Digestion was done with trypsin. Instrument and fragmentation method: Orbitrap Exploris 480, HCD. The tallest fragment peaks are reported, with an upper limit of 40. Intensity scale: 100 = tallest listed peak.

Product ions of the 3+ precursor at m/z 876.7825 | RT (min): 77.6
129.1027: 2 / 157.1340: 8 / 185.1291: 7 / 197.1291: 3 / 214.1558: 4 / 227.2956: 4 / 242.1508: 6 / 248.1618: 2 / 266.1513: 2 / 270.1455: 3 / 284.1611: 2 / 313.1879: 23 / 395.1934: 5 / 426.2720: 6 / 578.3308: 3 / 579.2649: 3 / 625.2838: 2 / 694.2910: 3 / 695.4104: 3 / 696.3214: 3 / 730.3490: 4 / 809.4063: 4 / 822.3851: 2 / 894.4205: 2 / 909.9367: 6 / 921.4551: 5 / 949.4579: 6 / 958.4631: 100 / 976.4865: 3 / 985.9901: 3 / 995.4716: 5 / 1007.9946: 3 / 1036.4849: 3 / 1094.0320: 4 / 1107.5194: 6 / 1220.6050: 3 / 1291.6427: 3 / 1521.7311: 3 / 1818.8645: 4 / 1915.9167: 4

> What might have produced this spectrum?
AIQLSTVPPAETEAIADVKDSDETK
Match confidence: secure, 99%

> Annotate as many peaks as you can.
y1-H2O = 129.1027, a2 = 157.1340, b2 = 185.1291, internal-VP = 197.1291, internal-IQ-CO = 214.1558, internal-IQ = 242.1508, y2 = 248.1618, internal-PPA = 266.1513, b3 = 313.1879, internal-PPAE = 395.1934, b4 = 426.2720, y5 = 579.2649, internal-PPAETE = 625.2838, y6 = 694.2910, b7-H2O = 695.4104, y7 = 822.3851, y17²⁺ = 909.9367, y8 = 921.4551, y18-H2O²⁺ = 949.4579, y18²⁺ = 958.4631, y19²⁺ = 1007.9946, y9 = 1036.4849, y10 = 1107.5194, y11 = 1220.6050, y12 = 1291.6427, y14 = 1521.7311, y17 = 1818.8645, y18 = 1915.9167